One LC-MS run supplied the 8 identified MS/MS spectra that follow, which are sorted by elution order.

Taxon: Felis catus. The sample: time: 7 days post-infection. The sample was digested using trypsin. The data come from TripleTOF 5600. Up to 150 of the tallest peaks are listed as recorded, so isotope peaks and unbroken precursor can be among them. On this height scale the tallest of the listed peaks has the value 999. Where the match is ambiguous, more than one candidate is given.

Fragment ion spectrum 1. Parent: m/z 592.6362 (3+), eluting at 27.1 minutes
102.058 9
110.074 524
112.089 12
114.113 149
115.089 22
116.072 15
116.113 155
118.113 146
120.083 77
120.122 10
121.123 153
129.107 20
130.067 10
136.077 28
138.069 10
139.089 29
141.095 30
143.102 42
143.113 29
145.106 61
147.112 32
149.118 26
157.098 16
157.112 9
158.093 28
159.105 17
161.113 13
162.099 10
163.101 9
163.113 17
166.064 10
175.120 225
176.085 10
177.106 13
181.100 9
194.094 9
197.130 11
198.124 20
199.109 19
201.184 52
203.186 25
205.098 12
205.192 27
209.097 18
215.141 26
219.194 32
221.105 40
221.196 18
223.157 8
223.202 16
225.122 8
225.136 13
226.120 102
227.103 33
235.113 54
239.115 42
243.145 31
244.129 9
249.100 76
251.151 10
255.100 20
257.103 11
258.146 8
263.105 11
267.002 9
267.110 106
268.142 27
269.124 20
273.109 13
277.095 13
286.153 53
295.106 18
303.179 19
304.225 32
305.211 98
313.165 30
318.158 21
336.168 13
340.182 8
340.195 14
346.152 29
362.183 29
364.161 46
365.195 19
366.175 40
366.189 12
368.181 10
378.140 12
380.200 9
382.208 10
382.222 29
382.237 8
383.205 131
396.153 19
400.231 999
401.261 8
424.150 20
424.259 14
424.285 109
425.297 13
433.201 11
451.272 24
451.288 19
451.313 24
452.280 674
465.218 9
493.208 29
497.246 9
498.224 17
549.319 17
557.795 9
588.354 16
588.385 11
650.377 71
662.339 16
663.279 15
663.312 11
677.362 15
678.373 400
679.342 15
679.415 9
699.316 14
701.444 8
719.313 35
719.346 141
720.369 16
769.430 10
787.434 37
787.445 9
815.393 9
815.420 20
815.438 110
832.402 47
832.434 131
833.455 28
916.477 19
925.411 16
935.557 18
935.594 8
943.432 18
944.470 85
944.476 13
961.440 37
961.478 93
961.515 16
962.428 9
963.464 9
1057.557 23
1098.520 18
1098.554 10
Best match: (itraq8)-FPEHELGFDPQR
Conf.: 0.99
Theoretical neutral mass: 1774.8945 Da | Error: -4.4 ppm | Bonds covered: 9 of 11 | Precursor neutral mass: 1774.887 Da
Marked peaks: 400.231 = y3 | 452.280 = b1 | 110.074 = imm(H) | 678.373 = b3 | 175.120 = y1 | 116.113 = reporter | 114.113 = reporter | 118.113 = reporter | 719.346 = y6 | 832.434 = y7 | 383.205 = y3-NH3 | 815.438 = b4 | 424.285 = a1 | 267.110 = internal EH | 226.120 = internal PQ | 305.211 = whole tag | 961.478 = y8 | 249.100 = internal EH-H2O | 650.377 = a3 | 286.153 = y2-NH3 | 364.161 = internal PEH | 239.115 = internal EH-CO | 227.103 = internal PE | 382.222 = y3-H2O | 493.208 = internal PEHE | 346.152 = internal PEH-H2O | 158.093 = y1-NH3 | 1057.557 = b6 | 815.420 = y7-NH3 | 198.124 = internal PQ-CO | 916.477 = a5 | 396.153 = internal EHE | 303.179 = y2 | 199.109 = internal PE-CO | 1098.520 = y9 | 498.224 = y4-NH3 | 662.339 = y5 | 944.476 = b5 | 205.098 = internal GF | 378.140 = internal EHE-H2O | 663.312 = internal PEHELG | 120.122 = reporter | 497.246 = y4-H2O | 557.795 = b7^2+ | 787.445 = a4

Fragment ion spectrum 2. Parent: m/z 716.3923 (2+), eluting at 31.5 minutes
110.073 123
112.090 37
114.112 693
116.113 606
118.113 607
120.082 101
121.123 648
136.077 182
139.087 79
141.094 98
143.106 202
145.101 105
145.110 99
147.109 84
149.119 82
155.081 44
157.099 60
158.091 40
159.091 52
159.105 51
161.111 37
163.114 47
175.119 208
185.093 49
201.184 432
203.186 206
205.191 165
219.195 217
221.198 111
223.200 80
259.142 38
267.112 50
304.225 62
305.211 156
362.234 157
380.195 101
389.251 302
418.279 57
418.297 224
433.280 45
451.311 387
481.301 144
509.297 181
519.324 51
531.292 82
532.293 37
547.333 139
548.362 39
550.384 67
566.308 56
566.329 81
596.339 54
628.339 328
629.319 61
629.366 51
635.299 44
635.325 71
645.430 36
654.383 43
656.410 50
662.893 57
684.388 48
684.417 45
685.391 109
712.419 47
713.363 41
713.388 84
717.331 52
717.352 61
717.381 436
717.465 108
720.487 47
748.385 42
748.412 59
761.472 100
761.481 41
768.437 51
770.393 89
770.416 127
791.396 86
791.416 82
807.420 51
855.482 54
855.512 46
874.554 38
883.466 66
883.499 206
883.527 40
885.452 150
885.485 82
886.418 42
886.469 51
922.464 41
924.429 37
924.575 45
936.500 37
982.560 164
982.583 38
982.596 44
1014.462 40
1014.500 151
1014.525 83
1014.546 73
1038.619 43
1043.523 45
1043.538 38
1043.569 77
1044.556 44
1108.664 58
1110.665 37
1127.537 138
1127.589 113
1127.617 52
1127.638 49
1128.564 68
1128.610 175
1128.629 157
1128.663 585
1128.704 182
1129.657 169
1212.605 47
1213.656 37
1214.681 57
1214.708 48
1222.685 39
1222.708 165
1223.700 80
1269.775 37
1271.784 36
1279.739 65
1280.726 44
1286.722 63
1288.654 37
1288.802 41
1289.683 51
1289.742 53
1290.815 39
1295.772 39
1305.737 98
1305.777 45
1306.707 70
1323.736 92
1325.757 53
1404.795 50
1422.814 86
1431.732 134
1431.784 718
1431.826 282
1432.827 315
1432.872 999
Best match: (itraq8)-LEHIMDLTR
Conf.: 0.90
Theoretical neutral mass: 1430.7858 Da | Error: -11.0 ppm | Bonds covered: 6 of 8 | Precursor neutral mass: 1430.770 Da
Marked peaks: 114.112 = reporter | 121.123 = reporter | 118.113 = reporter | 116.113 = reporter | 389.251 = y3 | 418.297 = b1 | 175.119 = y1 | 305.211 = whole tag | 1014.500 = y8 | 885.452 = y7 | 547.333 = b2 | 110.073 = imm(H) | 1043.569 = b6 | 635.325 = y5 | 748.412 = y6 | 656.410 = a3 | 684.388 = b3 | 158.091 = y1-NH3 | 259.142 = y2-NH3

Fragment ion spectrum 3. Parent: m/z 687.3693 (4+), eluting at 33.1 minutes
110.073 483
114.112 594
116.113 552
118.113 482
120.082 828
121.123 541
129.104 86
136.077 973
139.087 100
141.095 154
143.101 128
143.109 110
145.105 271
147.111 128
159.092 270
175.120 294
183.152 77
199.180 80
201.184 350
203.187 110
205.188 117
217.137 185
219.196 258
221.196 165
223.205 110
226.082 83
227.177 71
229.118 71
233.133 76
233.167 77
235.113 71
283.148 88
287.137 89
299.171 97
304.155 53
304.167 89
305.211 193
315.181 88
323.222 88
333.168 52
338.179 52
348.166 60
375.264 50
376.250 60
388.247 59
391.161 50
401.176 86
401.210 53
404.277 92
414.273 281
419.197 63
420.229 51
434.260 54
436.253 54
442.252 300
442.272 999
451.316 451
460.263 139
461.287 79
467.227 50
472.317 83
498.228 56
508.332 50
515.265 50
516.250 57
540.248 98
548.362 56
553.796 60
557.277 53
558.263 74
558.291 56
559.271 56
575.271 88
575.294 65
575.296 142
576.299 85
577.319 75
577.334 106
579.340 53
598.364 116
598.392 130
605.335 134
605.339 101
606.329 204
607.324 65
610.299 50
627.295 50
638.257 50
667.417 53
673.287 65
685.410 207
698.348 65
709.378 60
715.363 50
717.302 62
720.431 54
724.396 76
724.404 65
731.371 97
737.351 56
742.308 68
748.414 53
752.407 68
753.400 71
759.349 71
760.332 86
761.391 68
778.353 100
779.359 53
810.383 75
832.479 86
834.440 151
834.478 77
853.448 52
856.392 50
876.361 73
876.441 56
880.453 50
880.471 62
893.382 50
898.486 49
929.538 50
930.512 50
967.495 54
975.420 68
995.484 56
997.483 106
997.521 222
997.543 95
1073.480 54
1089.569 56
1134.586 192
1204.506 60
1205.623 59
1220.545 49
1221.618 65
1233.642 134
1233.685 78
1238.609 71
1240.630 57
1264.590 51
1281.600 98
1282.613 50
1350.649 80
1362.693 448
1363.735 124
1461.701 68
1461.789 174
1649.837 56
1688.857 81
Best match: (itraq8)-TSNLNYHVEVINEPFSFK(itraq8)
Conf.: 0.99
Theoretical neutral mass: 2745.4587 Da | Error: -3.9 ppm | Bonds covered: 13 of 17 | Precursor neutral mass: 2745.448 Da
Marked peaks: 136.077 = imm(Y) | 114.112 = reporter | 116.113 = reporter | 121.123 = reporter | 110.073 = imm(H) | 118.113 = reporter | 451.316 = y1 | 1362.693 = b9 | 997.521 = b6 | 685.410 = y3 | 305.211 = whole tag | 1134.586 = b7 | 1461.789 = b10 | 1233.642 = b8 | 598.392 = y2 | 731.371 = b10^2+ | 832.479 = y4 | 1688.857 = b12 | 834.478 = b5 | 607.324 = b3 | 748.414 = y10-H2O^2+ | 579.340 = a3 | 667.417 = y3-H2O | 929.538 = y5

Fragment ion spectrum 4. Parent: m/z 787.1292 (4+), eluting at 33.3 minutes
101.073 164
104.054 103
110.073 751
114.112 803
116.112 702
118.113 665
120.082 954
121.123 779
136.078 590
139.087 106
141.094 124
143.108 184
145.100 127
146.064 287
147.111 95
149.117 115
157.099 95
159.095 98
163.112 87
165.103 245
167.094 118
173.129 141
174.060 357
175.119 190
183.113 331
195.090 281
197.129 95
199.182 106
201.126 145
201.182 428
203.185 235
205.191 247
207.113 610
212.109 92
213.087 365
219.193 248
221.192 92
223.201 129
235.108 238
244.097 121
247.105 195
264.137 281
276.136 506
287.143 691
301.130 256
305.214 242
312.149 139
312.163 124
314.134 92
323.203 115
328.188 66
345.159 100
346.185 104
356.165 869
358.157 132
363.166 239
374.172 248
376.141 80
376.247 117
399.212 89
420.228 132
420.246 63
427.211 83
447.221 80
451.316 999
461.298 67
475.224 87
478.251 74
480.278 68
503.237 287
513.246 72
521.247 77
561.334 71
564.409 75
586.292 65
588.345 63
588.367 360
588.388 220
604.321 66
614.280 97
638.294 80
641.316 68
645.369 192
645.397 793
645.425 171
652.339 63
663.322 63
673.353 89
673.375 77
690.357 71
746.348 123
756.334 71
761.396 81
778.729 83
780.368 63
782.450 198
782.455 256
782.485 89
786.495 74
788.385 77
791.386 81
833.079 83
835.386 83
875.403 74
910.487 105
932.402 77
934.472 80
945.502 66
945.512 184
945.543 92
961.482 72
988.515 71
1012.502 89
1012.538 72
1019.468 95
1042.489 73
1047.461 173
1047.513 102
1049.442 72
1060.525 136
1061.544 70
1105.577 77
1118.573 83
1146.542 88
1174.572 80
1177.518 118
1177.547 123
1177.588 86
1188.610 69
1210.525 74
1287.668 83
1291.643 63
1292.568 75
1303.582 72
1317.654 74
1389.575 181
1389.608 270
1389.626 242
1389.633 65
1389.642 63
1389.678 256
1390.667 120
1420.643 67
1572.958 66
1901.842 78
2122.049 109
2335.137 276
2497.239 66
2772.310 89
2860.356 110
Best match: (ac)-MLSFQYPDVYRDETAVQDYHGHK(itraq8)
Conf.: 0.99
Theoretical neutral mass: 3144.4918 Da | Error: -1.3 ppm | Bonds covered: 15 of 22 | Precursor neutral mass: 3144.488 Da
Marked peaks: 451.316 = y1 | 356.165 = b3-H2O | 114.112 = reporter | 645.397 = y3 | 110.073 = imm(H) | 116.112 = reporter | 287.143 = b2 | 118.113 = reporter | 136.078 = imm(Y) | 588.367 = y2 | 174.060 = b1 | 146.064 = a1 | 503.237 = b4-H2O | 782.455 = y4 | 374.172 = b3 | 305.214 = whole tag | 363.166 = internal SFQ | 945.512 = y5 | 1060.525 = y6 | 746.348 = internal PDVYRD | 323.203 = y3^2+ | 2122.049 = y15 | 346.185 = a3 | 104.054 = imm(M) | 2772.310 = y20 | 778.729 = y17^3+ | 833.079 = y18^3+ | 1287.668 = y8 | 521.247 = b4 | 1061.544 = y15^2+ | 1188.610 = y7 | 2497.239 = y18 | 586.292 = y7-NH3^2+

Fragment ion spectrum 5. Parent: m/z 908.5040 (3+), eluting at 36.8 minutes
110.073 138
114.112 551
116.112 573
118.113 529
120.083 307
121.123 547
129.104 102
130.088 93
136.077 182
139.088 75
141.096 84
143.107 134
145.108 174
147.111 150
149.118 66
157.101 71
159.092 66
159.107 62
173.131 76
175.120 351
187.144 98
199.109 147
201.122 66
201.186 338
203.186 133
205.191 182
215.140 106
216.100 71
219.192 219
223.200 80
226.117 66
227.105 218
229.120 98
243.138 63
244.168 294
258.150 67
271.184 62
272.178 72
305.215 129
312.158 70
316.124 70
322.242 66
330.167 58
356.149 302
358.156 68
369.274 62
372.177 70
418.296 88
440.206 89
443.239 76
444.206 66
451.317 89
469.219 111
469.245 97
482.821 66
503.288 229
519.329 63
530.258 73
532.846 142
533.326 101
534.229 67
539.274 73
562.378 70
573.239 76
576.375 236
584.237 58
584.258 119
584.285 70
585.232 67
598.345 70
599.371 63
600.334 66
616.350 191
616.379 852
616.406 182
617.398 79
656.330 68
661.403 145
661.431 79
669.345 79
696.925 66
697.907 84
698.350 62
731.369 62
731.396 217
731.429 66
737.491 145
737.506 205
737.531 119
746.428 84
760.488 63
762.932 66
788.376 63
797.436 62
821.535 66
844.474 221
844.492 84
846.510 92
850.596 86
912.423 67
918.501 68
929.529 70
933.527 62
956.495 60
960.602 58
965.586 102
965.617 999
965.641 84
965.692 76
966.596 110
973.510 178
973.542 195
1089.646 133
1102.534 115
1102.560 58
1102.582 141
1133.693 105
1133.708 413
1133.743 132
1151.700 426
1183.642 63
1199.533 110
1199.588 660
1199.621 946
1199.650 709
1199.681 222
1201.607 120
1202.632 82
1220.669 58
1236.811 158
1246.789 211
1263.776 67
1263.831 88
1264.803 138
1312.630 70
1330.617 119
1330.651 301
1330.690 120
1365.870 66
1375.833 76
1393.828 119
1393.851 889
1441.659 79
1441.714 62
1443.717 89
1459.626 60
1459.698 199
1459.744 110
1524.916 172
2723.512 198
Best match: (itraq8)-K(itraq8)LDVSIEMPEELDISQLR
Conf.: 0.99
Theoretical neutral mass: 2722.5036 Da | Error: -4.9 ppm | Bonds covered: 15 of 17 | Precursor neutral mass: 2722.490 Da
Marked peaks: 965.617 = b3 | 1199.621 = y10 | 1393.851 = b7 | 616.379 = y5 | 116.112 = reporter | 114.112 = reporter | 121.123 = reporter | 118.113 = reporter | 1151.700 = b5 | 1133.708 = b5-H2O | 175.120 = y1 | 1330.651 = y11 | 576.375 = b5^2+ | 503.288 = y4 | 731.396 = y6 | 1246.789 = b6-H2O | 737.506 = b1 | 1459.698 = y12 | 2723.512 = precursor | 973.542 = y8 | 1524.916 = b8 | 1236.811 = a6 | 532.846 = b4^2+ | 1102.582 = y9 | 1264.803 = b6 | 584.258 = internal PEELD | 850.596 = b2 | 844.492 = y7 | 1375.833 = b7-H2O | 372.177 = internal EEL | 1312.630 = y11-H2O | 762.932 = b8^2+ | 444.206 = internal DISQ | 1441.714 = y12-H2O | 956.495 = y8-NH3 | 330.167 = internal SIE

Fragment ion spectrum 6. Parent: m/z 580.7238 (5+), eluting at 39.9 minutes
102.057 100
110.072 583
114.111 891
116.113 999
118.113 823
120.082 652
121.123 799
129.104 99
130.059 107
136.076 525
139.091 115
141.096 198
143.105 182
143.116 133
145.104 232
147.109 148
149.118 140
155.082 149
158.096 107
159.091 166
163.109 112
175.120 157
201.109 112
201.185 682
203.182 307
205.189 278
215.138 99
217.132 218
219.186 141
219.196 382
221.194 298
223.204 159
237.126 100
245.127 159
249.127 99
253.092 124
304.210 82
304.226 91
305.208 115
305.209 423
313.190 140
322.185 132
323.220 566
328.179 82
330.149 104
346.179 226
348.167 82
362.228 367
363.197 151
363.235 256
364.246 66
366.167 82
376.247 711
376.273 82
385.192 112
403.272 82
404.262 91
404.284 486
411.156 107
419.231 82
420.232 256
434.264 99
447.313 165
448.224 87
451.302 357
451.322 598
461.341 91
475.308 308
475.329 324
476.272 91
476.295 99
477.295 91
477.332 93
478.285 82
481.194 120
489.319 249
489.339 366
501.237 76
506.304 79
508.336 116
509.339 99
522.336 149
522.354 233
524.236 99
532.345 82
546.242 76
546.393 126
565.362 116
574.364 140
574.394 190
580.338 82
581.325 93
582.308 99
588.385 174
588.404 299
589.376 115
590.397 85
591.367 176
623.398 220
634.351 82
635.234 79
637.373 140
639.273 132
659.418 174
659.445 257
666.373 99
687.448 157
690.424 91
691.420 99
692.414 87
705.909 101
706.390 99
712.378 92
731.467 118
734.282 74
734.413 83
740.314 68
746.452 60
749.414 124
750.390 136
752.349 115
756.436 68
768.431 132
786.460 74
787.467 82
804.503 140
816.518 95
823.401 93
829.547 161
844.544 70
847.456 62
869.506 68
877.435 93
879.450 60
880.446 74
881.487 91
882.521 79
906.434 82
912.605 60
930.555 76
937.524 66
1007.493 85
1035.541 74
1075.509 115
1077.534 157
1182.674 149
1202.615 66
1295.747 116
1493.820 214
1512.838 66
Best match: (itraq8)-ALVAIGTHDLDTLSGPFTYTAK(itraq8)
Conf.: 0.99
Theoretical neutral mass: 2898.5952 Da | Error: -4.3 ppm | Bonds covered: 13 of 21 | Precursor neutral mass: 2898.583 Da
Marked peaks: 116.113 = reporter | 114.111 = reporter | 118.113 = reporter | 376.247 = b1 | 451.322 = y1 | 110.072 = imm(H) | 136.076 = imm(Y) | 489.339 = b2 | 588.404 = b3 | 659.445 = b4 | 522.354 = y2 | 346.179 = internal PFT | 623.398 = y3 | 1493.820 = b12-H2O | 829.547 = b6 | 1182.674 = b9 | 1295.747 = b10 | 705.909 = b11^2+ | 461.341 = a2 | 366.167 = internal TYT | 786.460 = y4 | 869.506 = y5-H2O | 756.436 = b12^2+

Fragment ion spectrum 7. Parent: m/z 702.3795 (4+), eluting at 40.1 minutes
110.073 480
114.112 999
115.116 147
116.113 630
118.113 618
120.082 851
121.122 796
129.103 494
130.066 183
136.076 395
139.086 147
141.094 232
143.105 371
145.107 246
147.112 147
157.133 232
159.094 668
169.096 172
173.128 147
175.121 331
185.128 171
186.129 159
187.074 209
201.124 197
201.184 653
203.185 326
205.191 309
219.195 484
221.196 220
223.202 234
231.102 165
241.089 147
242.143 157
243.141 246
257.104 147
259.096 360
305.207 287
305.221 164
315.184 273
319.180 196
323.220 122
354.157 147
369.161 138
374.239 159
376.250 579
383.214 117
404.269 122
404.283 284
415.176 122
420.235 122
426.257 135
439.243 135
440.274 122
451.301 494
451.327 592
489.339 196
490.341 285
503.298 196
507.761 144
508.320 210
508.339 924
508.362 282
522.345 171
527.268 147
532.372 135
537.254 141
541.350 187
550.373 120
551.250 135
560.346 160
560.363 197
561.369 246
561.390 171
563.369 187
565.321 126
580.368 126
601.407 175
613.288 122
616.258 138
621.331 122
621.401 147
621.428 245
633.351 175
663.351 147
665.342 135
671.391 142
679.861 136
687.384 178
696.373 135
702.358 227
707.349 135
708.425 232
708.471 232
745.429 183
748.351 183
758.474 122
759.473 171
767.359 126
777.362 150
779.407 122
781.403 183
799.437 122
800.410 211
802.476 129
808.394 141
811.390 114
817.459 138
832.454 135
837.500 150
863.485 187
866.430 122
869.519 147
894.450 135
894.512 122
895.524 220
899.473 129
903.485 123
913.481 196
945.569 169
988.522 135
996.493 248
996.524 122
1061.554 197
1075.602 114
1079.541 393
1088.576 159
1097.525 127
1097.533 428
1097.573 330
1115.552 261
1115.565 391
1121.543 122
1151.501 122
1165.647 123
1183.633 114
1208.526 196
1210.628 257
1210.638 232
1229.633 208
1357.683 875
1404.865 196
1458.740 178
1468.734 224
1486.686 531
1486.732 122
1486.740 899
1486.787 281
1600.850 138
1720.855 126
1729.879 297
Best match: (itraq8)-VHEENTTIEELEALGESLGK(itraq8)
Conf.: 0.90
Theoretical neutral mass: 2805.4857 Da | Error: +1.1 ppm | Bonds covered: 15 of 19 | Precursor neutral mass: 2805.489 Da
Marked peaks: 114.112 = reporter | 508.339 = y2 | 1486.740 = b10 | 1357.683 = b9 | 121.122 = reporter | 116.113 = reporter | 118.113 = reporter | 451.327 = y1 | 110.073 = imm(H) | 1115.565 = b7 | 1097.573 = b7-H2O | 404.283 = b1 | 996.493 = b6-H2O | 621.428 = y3 | 708.471 = y4 | 1210.638 = b8-H2O | 1468.734 = b10-H2O | 800.410 = b11^2+ | 913.481 = b5 | 541.350 = b2 | 781.403 = b4-H2O | 1458.740 = a10 | 837.500 = y5 | 115.116 = reporter | 507.761 = b6^2+ | 439.243 = y6-NH3^2+ | 799.437 = b4 | 894.512 = y6

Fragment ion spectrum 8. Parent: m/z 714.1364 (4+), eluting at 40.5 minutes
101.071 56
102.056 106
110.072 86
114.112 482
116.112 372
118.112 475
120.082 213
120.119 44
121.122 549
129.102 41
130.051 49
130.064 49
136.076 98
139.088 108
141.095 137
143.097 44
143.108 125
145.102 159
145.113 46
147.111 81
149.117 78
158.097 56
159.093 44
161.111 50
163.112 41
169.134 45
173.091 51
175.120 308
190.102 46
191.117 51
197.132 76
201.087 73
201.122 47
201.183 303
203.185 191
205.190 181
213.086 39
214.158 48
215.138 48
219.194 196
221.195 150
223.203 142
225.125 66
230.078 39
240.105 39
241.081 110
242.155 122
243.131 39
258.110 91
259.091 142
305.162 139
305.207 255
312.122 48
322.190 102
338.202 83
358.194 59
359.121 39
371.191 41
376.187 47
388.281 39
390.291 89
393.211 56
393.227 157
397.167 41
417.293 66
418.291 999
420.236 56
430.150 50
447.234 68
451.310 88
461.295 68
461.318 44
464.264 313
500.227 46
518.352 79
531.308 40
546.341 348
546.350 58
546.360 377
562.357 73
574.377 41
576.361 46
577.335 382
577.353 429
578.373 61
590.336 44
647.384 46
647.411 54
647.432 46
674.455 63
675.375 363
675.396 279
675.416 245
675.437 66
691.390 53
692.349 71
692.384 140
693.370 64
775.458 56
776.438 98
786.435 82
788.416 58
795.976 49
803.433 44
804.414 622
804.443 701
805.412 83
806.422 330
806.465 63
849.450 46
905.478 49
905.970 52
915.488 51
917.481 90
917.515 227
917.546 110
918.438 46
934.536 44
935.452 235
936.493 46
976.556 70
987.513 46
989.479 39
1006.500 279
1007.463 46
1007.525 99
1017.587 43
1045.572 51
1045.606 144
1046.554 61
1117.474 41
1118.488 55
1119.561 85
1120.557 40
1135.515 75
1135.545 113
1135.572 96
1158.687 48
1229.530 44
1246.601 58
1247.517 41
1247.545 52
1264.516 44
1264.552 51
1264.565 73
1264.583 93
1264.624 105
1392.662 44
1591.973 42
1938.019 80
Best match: (itraq8)-LQEEIQLK(itraq8)EEAENNLAAFR
Conf.: 0.90
Theoretical neutral mass: 2852.5493 Da | Error: -11.5 ppm | Bonds covered: 14 of 18 | Precursor neutral mass: 2852.516 Da
Marked peaks: 418.291 = b1 | 804.443 = b4 | 121.122 = reporter | 114.112 = reporter | 118.112 = reporter | 577.353 = y5 | 546.360 = b2 | 116.112 = reporter | 464.264 = y4 | 175.120 = y1 | 675.396 = b3 | 917.515 = b5 | 393.227 = y3 | 305.162 = y2-NH3 | 102.056 = imm(E) | 322.190 = y2 | 786.435 = b4-H2O | 518.352 = a2 | 447.234 = y4-NH3 | 675.437 = internal LK(itraq8)E | 674.455 = internal QLK(itraq8) | 788.416 = y7-NH3 | 101.071 = imm(Q) | 647.411 = a3 | 691.390 = y6 | 1045.572 = b6 | 795.976 = b8^2+ | 1158.687 = b7 | 987.513 = y9-H2O | 120.119 = reporter | 1017.587 = a6 | 371.191 = internal EIQ